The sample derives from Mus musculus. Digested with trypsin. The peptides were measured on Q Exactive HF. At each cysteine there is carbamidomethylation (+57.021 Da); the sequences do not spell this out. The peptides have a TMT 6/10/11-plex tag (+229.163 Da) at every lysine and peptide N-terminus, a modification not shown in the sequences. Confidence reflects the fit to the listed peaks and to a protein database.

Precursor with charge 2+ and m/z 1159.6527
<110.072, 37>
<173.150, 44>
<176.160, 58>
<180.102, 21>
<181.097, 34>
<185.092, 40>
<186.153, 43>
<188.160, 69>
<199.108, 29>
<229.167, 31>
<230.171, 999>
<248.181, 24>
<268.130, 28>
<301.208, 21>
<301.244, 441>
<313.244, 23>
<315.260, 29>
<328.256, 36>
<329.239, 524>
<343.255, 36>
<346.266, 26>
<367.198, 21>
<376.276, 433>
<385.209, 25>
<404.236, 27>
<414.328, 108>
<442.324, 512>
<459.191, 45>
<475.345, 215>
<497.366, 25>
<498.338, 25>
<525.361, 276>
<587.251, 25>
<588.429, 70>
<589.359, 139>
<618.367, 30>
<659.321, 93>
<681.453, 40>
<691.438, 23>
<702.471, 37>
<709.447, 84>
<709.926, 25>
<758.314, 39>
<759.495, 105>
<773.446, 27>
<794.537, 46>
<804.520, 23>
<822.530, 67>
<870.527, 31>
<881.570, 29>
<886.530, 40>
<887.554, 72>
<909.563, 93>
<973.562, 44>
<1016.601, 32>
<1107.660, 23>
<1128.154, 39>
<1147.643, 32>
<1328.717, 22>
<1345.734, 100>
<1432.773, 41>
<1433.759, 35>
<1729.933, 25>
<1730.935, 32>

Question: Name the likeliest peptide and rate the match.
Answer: VLM[Oxidation]PSLSPTMEQGNIVK [near certain]

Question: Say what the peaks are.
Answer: 181.10 -> int. PT-H2O | 185.09 -> int. PS | 199.11 -> int. PT | 230.17 -> tag ion | 301.24 -> a1+ | 329.24 -> b1+ | 376.28 -> y1+ | 385.21 -> int. PSLS | 414.33 -> a2+ | 442.32 -> b2+ | 459.19 -> int. PTME | 475.35 -> y2+ | 525.36 -> b3-CH4SO+ | 587.25 -> int. PTMEQ | 588.43 -> y3+ | 589.36 -> b3+ | 702.47 -> y4+ | 709.45 -> b5-CH4SO+ | 759.50 -> y5+ | 773.45 -> b5+ | 822.53 -> b6-CH4SO+ | 870.53 -> y6-NH3+ | 886.53 -> b6+ | 887.55 -> y6+ | 909.56 -> b7-CH4SO+ | 973.56 -> b7+ | 1016.60 -> y7+ | 1107.66 -> b9-CH4SO+ | 1147.64 -> y8+ | 1328.72 -> y10-NH3+ | 1345.73 -> y10+ | 1432.77 -> y11+ | 1729.93 -> y14+ | 1730.94 -> y14+ isotope

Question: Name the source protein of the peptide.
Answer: Pyruvate dehydrogenase protein X component, mitochondrial (Pdhx, Q8BKZ9), residues 59 to 75.